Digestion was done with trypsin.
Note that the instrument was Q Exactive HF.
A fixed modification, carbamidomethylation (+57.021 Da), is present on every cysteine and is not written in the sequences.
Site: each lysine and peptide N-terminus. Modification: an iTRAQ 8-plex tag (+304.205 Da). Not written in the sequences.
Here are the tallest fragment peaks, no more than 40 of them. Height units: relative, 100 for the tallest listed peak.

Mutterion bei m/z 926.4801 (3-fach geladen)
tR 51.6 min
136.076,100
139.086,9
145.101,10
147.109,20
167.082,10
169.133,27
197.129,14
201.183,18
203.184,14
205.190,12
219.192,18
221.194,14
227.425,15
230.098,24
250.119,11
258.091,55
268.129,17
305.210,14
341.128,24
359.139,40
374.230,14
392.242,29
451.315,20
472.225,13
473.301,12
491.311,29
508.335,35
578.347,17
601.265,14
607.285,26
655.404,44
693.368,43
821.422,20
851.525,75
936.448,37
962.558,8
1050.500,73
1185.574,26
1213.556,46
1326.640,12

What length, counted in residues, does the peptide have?
Length: 19 residues.

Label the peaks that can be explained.
451.32 -> y1 | 508.34 -> y2 | 655.40 -> y3 | 851.53 -> y5 | 392.24 -> b1 | 491.31 -> b2 | 578.35 -> b3 | 693.37 -> b4 | 821.42 -> b5 | 936.45 -> b6 | 1050.50 -> b7 | 1213.56 -> b8 | 1326.64 -> b9 | 962.56 -> y6-18 | 473.30 -> b2-18 | 169.13 -> int PV-28 | 197.13 -> int PV | 258.09 -> int PC | 341.13 -> int PCT-18 | 359.14 -> int PCT | 601.27 -> int PCTLE | 136.08 -> Imm-Y | 305.21 -> intact tag

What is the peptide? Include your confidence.
SVSDQDNYIPCTLEPVFGK
Match probability: 99%
Competing matches: nothing close

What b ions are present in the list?
b1, b2, b3, b4, b5, b6, b7, b8 and b9.